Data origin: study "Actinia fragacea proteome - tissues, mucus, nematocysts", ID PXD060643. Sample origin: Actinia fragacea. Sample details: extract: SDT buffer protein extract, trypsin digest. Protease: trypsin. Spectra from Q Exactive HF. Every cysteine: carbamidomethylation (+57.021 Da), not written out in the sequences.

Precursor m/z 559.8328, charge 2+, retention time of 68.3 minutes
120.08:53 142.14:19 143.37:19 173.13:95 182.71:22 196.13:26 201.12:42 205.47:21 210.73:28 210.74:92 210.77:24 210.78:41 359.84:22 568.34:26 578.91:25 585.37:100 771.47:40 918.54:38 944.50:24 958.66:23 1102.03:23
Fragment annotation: 585.37 [y5] | 771.47 [y7] | 918.54 [y8] | 201.12 [b2] | 568.34 [y5-NH3] | 173.13 [a2] | 120.08 [imm F]
Leading candidate: SLFSVPLLSR - good
PTMs: none | Formula: C52H87N13O14 | Calculated monoisotopic mass: 1117.6495 Da | Precursor error: +1.3 ppm | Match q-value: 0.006 | Source protein: Uncharacterized protein LOC116302509 (LOC116302509, A0A6P8IL43) | Protein positions: 389-398 | Order taken from the database: S1-L2, S4-V5, P6-R10